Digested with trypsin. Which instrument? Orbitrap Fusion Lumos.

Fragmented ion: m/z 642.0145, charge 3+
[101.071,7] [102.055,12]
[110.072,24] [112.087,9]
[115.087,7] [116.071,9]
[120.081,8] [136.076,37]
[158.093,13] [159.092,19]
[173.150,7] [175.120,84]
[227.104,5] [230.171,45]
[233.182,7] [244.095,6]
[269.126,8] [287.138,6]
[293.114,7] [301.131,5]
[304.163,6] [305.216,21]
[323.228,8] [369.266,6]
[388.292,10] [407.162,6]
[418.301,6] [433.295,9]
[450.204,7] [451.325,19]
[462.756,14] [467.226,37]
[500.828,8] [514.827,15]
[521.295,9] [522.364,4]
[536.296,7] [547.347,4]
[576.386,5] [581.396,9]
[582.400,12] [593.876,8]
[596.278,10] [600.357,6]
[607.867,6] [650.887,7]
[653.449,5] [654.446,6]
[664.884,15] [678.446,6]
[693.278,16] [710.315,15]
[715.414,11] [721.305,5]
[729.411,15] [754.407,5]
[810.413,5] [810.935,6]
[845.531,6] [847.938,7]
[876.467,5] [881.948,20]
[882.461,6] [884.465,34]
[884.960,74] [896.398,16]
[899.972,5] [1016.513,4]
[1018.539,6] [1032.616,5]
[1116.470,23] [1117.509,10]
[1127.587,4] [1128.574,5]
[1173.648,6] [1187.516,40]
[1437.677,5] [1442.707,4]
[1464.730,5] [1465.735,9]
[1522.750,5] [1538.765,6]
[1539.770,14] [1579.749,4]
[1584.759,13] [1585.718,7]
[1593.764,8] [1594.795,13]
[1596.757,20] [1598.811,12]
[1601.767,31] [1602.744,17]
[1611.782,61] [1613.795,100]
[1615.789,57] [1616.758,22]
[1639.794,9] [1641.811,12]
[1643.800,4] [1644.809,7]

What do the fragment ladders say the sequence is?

The neutral mass of the precursor (m/z 642.0145, 3+) is 1923.022 Da.

y series | from C-terminus | start H2O + H+ (19.018):
y1 175.120: +156.102 = R
y2 304.163: +129.043 = E
y3 467.226: +163.063 = Y
y4 596.278: +129.052 = E
y5 710.315: +114.037 = N
y6 896.398: +186.083 = W
y8 1116.470: +220.072 = a mass that would fit G + Y
y9 1187.516: +71.046 = A
Between the last y ion and the whole peptide (MH+): 736.51 = K(+304.21) with the terminal +304.21

Partial sequence: [TMTpro]-K[TMTpro]A{220.072}WNEYER.

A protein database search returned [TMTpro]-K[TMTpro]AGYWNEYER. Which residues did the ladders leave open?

220.072: GY, 220.085 by calculation
The whole peptide comes to 1923.014 Da, against 1923.022 measured.

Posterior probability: 99%
Matched peaks:
m/z 102.055: E immonium
m/z 112.087: R-NH3 immonium
m/z 136.076: Y immonium
m/z 158.093: y1-NH3
m/z 159.092: W immonium
m/z 175.120: y1
m/z 287.138: y2-NH3
m/z 304.163: y2
m/z 305.216: tag ion
m/z 369.266: b1++
m/z 407.162: int(NEY)
m/z 433.295: b3++
m/z 450.204: y3-NH3
m/z 467.226: y3
m/z 514.827: b4++
m/z 596.278: y4
m/z 607.867: b5++
m/z 664.884: b6++
m/z 693.278: y5-NH3
m/z 710.315: y5
m/z 729.411: b7++
m/z 810.935: b8++
m/z 896.398: y6
m/z 1116.470: y8
m/z 1187.516: y9